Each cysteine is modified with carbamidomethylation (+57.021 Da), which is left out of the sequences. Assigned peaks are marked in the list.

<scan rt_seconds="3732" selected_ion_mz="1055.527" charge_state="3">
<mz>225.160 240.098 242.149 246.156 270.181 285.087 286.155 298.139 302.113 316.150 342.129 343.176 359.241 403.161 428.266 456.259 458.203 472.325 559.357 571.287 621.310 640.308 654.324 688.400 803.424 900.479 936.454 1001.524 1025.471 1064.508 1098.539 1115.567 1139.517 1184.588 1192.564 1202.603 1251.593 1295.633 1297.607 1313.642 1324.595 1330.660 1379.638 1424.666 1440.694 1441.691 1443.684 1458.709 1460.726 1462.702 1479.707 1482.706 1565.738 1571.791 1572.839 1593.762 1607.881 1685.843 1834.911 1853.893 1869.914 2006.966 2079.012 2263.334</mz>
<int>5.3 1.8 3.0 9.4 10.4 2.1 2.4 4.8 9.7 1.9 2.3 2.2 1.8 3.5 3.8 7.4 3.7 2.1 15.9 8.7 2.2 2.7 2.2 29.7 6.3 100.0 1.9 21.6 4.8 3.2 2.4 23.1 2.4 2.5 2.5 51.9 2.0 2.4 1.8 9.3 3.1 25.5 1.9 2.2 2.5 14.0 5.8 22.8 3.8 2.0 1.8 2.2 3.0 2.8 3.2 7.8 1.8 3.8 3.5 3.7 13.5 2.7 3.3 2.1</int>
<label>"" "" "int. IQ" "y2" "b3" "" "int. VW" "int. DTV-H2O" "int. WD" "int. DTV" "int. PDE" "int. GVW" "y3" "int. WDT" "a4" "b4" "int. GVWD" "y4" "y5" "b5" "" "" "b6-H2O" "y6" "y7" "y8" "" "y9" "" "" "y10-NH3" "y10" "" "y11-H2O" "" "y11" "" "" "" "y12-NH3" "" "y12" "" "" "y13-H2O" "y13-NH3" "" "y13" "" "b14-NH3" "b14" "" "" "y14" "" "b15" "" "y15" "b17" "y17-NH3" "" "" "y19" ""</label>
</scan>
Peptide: IGVWDTVDTVAHGQNIQQSNTPDESLIAR
P(correct): 0.99
Modifications: none | Molecular formula: C135H214N40O48 | Calculated mass: 3163.5534 Da | Matched intensity: 84% | Bonds covered: 18 of 28 | Protein's organism: Schistosoma mansoni | Precursor neutral mass: 3163.559 Da

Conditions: The origin of the sample is Schistosoma mansoni. Digestion of the proteins employed trypsin.